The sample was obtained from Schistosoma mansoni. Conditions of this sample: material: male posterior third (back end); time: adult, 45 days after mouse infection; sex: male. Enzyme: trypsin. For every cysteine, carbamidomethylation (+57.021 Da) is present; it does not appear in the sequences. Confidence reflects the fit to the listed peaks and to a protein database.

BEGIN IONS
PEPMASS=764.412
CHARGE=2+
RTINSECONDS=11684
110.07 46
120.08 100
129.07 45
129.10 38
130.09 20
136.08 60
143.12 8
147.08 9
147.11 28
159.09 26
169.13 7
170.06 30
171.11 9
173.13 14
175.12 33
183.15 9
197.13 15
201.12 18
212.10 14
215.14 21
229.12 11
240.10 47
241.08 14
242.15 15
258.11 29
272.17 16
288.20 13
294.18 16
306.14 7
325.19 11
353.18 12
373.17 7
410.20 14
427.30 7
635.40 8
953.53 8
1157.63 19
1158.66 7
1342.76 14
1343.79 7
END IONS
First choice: EQIGFTGFLQLFK - 0.90
PTMs: none | Backbone bonds with an ion: 5 of 12 | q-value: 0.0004 | Order not shown by the fragments: E1-Q2, G4-F5, T6-L11
Assignments: Imm-F (120.08); y1-H2O (129.10); y1-NH3 (130.09); y1 (147.11); b2-H2O (240.10); b2-NH3 (241.08); b2 (258.11); y2 (294.18); int GFT (306.14); b3-H2O (353.18); b4-H2O (410.20); y8 (953.53); y10 (1157.63)